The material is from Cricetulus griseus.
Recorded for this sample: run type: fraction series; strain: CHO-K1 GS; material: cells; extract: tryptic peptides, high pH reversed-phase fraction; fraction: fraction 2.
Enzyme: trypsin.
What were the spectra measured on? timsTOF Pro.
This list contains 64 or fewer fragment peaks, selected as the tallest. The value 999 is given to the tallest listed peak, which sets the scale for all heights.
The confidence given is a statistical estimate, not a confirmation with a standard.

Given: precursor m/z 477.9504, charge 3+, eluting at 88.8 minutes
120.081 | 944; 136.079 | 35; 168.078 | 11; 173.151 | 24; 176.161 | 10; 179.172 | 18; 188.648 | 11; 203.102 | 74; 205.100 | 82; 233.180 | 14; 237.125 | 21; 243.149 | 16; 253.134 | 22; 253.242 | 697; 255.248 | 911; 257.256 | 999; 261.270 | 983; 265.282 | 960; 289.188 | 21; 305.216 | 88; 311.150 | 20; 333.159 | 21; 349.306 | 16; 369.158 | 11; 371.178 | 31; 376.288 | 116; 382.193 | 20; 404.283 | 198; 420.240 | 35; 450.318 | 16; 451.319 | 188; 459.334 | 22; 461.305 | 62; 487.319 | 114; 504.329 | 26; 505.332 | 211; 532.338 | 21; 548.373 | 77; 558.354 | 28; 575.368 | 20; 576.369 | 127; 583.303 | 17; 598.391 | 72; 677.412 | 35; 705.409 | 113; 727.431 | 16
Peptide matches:
1. (+304.21)-VTAEEFK(+304.21) - 0.99
Mods: a TMTpro tag on the N-terminus and a TMTpro tag on K7
Elemental formula: C53[13C]14H108N10[15N]4O19
Mass error: +1.9 ppm
Matched intensity: 31%
Protein's organism: Cricetulus griseus
Neutral mass: 1430.829 Da
Assigned peaks: imm. F 120.08, intact tag 305.22, a1 376.29, b1 404.28, y1 451.32, b2-H2O 487.32, b2 505.33, a3 548.37, b3-H2O 558.35, b3 576.37, y2 598.39, a4 677.41, b4 705.41, y3 727.43